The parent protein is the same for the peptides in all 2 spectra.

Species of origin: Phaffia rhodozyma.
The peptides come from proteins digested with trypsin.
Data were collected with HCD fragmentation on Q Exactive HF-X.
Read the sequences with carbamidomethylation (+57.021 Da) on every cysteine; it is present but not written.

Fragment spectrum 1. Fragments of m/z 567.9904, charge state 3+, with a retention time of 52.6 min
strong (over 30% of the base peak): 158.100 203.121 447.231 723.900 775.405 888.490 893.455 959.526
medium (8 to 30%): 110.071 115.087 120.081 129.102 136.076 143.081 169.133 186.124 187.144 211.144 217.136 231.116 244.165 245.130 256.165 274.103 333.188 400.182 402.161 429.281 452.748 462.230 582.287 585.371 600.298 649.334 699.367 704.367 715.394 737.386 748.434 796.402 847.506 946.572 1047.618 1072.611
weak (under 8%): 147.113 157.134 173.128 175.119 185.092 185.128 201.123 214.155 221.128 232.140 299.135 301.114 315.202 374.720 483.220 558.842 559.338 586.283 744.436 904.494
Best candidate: AALPSNTTVVYGVGKPK 0.99
Fragment matches: 723.900 = y14^2+; 585.371 = y6; 748.434 = y7; 136.076 = imm(Y); 244.165 = y2; 129.102 = y1-H2O; 143.081 = b2; 847.506 = y8; 429.281 = y4; 115.087 = a2; 256.165 = b3; 400.182 = internal-PSNT; 600.298 = internal-PSNTTV; 946.572 = y9; 1047.618 = y10; 147.113 = y1; 299.135 = internal-PSN; 374.720 = y7^2+

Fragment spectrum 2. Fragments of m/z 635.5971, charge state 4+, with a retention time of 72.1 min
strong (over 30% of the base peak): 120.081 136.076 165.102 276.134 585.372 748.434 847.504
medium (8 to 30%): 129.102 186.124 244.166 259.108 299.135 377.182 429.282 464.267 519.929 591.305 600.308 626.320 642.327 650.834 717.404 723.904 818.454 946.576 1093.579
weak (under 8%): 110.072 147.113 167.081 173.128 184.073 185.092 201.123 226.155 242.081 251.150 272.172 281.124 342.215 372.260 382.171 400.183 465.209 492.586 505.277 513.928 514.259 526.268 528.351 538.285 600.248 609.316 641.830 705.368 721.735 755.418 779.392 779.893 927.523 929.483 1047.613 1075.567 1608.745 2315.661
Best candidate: FQTPQVHAALPSNTTVVYGVGKPK 0.99
Fragment matches: 120.081 = imm(F); 748.434 = y7; 276.134 = b2; 585.372 = y6; 847.504 = y8; 136.076 = imm(Y); 244.166 = y2; 186.124 = internal-GK; 259.108 = b2-NH3; 946.576 = y9; 129.102 = y1-H2O; 377.182 = b3; 429.282 = y4; 1093.579 = b10; 723.904 = y14^2+; 299.135 = internal-PSN; 1047.613 = y10; 185.092 = internal-PS; 281.124 = internal-PSN-H2O; 147.113 = y1; 528.351 = y5; 721.735 = y21^3+; 110.072 = imm(H); 173.128 = internal-TV-CO; 226.155 = y2-H2O; 201.123 = internal-TV; 755.418 = y22^3+; 538.285 = b10-H2O^2+; 372.260 = y3; 1075.567 = b10-H2O; 167.081 = internal-PS-H2O; 400.183 = internal-PSNT; 342.215 = internal-GVGK

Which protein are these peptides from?
Nascent polypeptide-associated complex subunit beta (A0A0F7SK58).

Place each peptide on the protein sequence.
FQTPQVHAALPSNTTVVYGVGKPK (70-93), AALPSNTTVVYGVGKPK (77-93).

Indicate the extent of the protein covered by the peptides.
Together they cover 24 out of 161 residues (15%).